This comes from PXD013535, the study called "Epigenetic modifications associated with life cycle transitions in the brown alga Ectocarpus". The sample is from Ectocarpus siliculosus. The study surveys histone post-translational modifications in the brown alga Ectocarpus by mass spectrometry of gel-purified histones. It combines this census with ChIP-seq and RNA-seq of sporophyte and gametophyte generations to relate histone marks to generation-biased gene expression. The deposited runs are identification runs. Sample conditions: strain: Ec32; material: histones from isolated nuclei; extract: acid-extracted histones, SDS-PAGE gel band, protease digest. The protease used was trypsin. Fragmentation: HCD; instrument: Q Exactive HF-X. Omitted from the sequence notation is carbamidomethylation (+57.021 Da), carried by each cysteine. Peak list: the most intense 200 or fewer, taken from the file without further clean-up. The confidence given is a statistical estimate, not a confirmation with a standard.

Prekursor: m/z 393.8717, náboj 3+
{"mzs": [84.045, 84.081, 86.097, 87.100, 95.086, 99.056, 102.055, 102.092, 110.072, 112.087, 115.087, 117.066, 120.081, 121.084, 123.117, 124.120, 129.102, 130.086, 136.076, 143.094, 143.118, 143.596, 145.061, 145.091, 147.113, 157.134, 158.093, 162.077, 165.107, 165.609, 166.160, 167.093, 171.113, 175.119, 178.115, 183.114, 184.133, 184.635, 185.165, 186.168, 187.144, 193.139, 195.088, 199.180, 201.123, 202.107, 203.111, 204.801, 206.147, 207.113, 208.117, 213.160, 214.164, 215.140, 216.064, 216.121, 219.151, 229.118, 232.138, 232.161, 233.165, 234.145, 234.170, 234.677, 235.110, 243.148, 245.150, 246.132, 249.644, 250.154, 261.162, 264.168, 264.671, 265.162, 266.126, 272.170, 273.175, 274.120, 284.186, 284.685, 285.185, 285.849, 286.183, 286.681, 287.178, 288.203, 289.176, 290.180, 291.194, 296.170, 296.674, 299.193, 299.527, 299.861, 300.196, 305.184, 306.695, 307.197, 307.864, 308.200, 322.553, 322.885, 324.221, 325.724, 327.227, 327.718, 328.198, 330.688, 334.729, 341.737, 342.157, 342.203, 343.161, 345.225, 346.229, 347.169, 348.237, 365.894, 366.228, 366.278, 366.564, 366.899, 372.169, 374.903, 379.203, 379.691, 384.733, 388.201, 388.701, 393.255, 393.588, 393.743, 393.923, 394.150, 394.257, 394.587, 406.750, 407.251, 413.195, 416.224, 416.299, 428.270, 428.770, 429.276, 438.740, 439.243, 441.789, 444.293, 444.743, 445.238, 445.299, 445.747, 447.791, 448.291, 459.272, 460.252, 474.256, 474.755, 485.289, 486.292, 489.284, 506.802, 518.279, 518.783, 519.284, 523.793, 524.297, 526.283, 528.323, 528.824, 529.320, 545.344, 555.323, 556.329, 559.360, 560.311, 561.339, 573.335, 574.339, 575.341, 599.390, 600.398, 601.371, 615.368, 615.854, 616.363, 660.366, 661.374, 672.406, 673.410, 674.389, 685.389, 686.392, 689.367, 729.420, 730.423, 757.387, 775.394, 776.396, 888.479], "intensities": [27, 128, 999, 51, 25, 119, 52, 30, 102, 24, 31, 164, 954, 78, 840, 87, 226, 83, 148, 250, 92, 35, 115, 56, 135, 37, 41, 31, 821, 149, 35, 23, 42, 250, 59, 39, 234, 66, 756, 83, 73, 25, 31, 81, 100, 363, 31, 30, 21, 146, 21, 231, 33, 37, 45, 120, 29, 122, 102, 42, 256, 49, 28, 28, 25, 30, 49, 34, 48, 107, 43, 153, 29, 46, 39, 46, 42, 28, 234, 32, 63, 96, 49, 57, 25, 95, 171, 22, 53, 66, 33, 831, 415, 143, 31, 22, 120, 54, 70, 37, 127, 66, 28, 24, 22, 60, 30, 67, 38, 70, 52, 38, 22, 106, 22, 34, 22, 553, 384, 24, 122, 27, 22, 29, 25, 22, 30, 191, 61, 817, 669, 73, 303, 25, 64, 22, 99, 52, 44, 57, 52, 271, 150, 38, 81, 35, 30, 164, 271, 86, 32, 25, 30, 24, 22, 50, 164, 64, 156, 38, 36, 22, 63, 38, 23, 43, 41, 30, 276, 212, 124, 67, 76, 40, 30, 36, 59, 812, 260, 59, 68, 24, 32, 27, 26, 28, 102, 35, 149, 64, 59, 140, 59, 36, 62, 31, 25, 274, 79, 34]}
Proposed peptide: GSFLDDEKLR
Confidence: near certain
Other possibilities: -
Modifications: none | Formula: C51H82N14O18 | Theoretical neutral mass: 1178.5932 Da | Error: +0.1 ppm | Explained intensity: 20% | Cleavages seen: 8 of 9 | From protein: Alanine--tRNA ligase (ALARS, D7FPP9) | Order not fixed by the main ion series: G1-S2
Ion assignments:
m/z 84.045: immonium E-H2O
m/z 84.081: immonium K-NH3
m/z 86.097: immonium L/I
m/z 87.100: immonium L/I M+1
m/z 102.055: immonium E
m/z 112.087: immonium R-NH3
m/z 117.066: a2
m/z 120.081: immonium F
m/z 121.084: immonium F M+1
m/z 145.061: b2
m/z 158.093: y1-NH3
m/z 175.119: y1
m/z 264.168: y4-H2O²⁺
m/z 264.671: y4-H2O²⁺ M+1
m/z 274.120: b3-H2O
m/z 288.203: y2
m/z 330.688: y5²⁺
m/z 379.691: y6-NH3²⁺
m/z 388.201: y6²⁺
m/z 388.701: y6²⁺ M+1
m/z 416.299: y3
m/z 444.743: y7²⁺
m/z 518.279: y8²⁺
m/z 518.783: y8²⁺ M+1
m/z 519.284: y8²⁺ M+2
m/z 545.344: y4
m/z 660.366: y5
m/z 661.374: y5 M+1
m/z 757.387: y6-H2O
m/z 775.394: y6
m/z 776.396: y6 M+1
m/z 888.479: y7